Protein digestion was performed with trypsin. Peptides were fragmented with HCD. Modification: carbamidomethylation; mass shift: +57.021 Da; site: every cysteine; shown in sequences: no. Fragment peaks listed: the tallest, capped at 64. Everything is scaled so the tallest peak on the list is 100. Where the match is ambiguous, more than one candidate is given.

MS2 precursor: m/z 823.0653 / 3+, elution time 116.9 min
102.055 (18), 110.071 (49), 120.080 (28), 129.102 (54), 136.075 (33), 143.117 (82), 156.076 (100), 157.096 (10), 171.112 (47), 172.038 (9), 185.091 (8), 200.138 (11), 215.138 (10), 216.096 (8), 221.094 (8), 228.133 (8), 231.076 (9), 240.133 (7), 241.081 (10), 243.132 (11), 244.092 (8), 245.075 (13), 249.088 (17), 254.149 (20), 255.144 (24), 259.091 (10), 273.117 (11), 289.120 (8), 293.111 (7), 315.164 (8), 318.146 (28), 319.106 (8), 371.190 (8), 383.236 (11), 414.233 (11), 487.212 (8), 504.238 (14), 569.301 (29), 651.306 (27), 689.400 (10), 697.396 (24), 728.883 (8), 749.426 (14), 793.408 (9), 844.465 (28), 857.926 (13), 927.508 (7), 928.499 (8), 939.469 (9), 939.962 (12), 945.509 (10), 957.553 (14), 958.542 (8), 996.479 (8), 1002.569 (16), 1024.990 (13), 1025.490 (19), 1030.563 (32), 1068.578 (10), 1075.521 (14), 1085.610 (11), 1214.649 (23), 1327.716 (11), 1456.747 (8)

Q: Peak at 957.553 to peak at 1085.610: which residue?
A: The spacing of 128.057 matches glutamine (Q), whose residue mass is 128.059.

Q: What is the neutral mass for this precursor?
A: 2466.174 Da, obtained as 3 × (m/z − 1.00728).

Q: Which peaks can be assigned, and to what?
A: y1 (156.076), y2 (255.144), y3 (383.236), y5 (569.301), y6 (697.396), y7 (844.465), y8 (957.553), y9 (1085.610), y10 (1214.649), y11 (1327.716), y12 (1456.747), y12^2 (728.883), y13^2 (793.408), y14^2 (857.926), y15^2 (939.469), y16^2 (996.479), y17^2 (1024.990), y18^2 (1075.521), b2 (171.112), b3 (318.146), y9-17 (1068.578), b3-64 (254.149), a2 (143.117), int. EI-28 (215.138), int. M(+15.99)T-28 (221.094), int. M(+15.99)T-18 (231.076), int. EE-18 (241.081), int. EI (243.132), int. M(+15.99)T (249.088), int. EE (259.091), int. TGN (273.117), int. YE (293.111), int. KGE (315.164), int. IEQ (371.190), int. GEKV (414.233), imm E (102.055), imm H (110.071), imm F (120.080), imm Y (136.075), y15^2 M+1 (939.962), y17^2 M+1 (1025.490)

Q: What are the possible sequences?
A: GIM(+15.99)TGNYEEEIEQLFKGEKVH - 99%

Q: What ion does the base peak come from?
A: mz=156.076; ion=y1; description=the last residue (H), charge 1+